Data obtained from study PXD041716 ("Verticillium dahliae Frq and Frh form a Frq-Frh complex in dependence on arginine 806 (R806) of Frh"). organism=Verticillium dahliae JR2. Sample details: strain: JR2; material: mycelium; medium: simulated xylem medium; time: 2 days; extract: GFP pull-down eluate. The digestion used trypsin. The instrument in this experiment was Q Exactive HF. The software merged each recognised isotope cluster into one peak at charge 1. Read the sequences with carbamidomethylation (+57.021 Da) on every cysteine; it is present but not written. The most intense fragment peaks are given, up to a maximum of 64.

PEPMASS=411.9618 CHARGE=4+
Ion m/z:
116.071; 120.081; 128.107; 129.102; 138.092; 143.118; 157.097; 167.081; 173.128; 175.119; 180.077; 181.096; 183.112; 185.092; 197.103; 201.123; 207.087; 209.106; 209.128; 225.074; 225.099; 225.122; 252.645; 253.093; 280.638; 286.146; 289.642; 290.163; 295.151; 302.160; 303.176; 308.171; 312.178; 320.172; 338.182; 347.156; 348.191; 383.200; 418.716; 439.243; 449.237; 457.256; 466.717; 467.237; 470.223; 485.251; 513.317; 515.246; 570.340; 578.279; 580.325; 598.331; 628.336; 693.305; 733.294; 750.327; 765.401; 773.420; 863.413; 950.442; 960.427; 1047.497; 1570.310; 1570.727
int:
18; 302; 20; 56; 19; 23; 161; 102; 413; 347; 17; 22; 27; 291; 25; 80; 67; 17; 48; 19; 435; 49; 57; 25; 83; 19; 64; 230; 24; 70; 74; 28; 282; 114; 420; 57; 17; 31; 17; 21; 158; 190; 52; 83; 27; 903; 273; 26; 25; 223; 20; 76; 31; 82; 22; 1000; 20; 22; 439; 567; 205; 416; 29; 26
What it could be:
* HSIFIPSIGDEHHR, 99%
Chemical formula: C73H109N23O21
Theoretical neutral mass: 1643.8168 Da
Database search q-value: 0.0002
Protein: DUF833 domain-containing protein (BJF96_g6656, A0A2J8DFW4)
Protein's organism: Verticillium dahliae
Measured neutral mass: 1643.818 Da
Assignments: immonium F 120.081, internal PS-CO 157.097, internal PS-H2O 167.081, internal SI-CO 173.128, y1 175.119, internal SI-H2O 183.112, internal PS 185.092, a2 197.103, internal SI 201.123, b2-H2O 207.087, b2 225.099, y3++ 225.122, y4-H2O++ 280.638, y4++ 289.642, y2-NH3 295.151, y2 312.178, b3-H2O 320.172, b3 338.182, y5++ 347.156, internal SIF 348.191, y3 449.237, a4 457.256, y8-H2O++ 466.717, b4-H2O 467.237, internal PSIGD 470.223, b4 485.251, y9-H2O++ 515.246, a5 570.340, y4 578.279, b5-H2O 580.325, b5 598.331, y5 693.305, y6-NH3 733.294, y6 750.327, y7 863.413, y8 950.442, y9 1047.497